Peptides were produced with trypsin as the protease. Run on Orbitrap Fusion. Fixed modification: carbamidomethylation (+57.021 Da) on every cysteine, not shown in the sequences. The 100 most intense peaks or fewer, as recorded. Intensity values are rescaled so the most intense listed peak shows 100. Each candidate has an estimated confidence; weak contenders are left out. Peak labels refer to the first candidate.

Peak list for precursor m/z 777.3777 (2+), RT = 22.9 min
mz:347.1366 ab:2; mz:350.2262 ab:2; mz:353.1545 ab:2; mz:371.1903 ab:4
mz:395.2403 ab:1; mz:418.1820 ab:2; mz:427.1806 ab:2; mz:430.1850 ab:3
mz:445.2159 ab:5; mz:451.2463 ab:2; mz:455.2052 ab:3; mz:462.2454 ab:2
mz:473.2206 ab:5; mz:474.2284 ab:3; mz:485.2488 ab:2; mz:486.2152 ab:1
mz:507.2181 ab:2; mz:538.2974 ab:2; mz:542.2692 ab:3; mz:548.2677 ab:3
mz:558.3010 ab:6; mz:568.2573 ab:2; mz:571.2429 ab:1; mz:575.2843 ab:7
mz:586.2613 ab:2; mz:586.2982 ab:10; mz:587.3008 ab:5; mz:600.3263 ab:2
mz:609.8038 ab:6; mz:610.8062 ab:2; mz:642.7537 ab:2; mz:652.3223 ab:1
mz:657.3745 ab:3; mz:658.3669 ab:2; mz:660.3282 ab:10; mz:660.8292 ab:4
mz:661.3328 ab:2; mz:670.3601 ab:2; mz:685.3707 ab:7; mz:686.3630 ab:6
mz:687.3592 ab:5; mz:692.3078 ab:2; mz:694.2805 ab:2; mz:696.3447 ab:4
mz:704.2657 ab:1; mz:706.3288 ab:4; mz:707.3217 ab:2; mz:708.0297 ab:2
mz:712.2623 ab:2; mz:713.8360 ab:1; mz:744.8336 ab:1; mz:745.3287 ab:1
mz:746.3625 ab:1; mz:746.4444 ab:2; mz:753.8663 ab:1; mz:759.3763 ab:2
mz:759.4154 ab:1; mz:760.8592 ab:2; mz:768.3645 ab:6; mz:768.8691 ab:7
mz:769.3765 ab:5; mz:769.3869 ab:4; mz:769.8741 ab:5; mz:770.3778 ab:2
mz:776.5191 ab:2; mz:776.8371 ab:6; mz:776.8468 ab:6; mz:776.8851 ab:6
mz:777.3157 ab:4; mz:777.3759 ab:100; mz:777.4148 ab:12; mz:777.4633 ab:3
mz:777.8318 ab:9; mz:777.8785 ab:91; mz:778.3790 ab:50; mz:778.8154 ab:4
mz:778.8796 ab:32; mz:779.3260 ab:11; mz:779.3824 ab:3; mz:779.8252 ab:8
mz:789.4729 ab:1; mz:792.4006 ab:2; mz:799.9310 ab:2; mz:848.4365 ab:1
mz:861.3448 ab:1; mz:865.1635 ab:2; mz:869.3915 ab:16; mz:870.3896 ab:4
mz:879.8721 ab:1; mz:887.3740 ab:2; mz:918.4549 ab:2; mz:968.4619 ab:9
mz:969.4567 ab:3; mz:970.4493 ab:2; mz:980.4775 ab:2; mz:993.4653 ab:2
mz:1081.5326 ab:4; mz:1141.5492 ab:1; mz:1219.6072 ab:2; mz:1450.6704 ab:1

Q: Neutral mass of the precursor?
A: 1552.741 Da [(m/z − 1.00728) × 2].

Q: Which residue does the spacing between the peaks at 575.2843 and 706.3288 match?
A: With a residue mass of 131.0405, methionine (M) matches the gap of 131.0445.

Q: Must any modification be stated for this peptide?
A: No modifications to list.

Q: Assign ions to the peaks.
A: 575.2843: y5, 706.3288: y6 +M, 869.3915: y7 +Y, 968.4619: y8 +V, 1081.5326: y9 +L, 609.8038: y10 2+ +H, 660.3282: y11 2+ +T, 473.2206: b4, 586.2982: b5 +L, 685.3707: b6 +V, 848.4365: b7 +Y, 455.2052: b4-H2O, 445.2159: a4, 558.3010: a5, 657.3745: a6, 768.3645: p-H2O 2+, 768.8691: p-NH3 2+, 777.3759: p 2+, 347.1366: internal MTN, 474.2284: b4 iso1, 587.3008: b5 iso1, 660.8292: y11 2+ iso1, 661.3328: y11 2+ iso2, 769.3765: p-NH3 2+ iso1, 769.8741: p-NH3 2+ iso2, 770.3778: p-NH3 2+ iso3, 870.3896: y7 iso1, 969.4567: y8 iso1

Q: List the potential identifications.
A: YATHLVYMTNANR (secure)

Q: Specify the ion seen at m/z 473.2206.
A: m/z 473.2206 is labelled b4, which refers to the first 4 residues (YATH), charge 1+.